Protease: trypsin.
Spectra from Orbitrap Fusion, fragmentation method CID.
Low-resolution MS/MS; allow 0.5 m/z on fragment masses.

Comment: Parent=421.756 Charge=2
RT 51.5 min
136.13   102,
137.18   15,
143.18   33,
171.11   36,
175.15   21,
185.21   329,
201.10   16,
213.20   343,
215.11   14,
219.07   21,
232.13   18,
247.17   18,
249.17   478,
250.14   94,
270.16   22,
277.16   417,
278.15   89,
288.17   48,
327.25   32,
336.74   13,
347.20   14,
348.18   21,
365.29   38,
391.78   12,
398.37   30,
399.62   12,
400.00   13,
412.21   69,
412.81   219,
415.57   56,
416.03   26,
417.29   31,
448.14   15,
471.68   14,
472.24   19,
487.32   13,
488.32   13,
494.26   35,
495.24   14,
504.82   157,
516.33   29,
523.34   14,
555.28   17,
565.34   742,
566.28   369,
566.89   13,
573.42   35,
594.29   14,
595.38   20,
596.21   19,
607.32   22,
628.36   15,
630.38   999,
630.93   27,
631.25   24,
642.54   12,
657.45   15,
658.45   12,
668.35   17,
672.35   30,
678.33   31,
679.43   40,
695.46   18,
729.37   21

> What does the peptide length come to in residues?
Number of residues: 8.

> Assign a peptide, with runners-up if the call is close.
LVGGVELR, 0.99

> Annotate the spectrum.
175.15 = y1+, 185.21 = a2+, 213.20 = b2+, 288.17 = y2+, 327.25 = b4+, 365.29 = y7++, 412.81 = precursor-H2O++, 417.29 = y3+, 516.33 = y4+, 573.42 = y5+, 630.38 = y6+, 729.37 = y7+

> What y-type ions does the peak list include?
y1, y2, y3, y4, y5, y6 and y7.

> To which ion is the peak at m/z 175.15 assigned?
m/z 175.15 is identified as y1+, representing the last residue (R), charge 1+.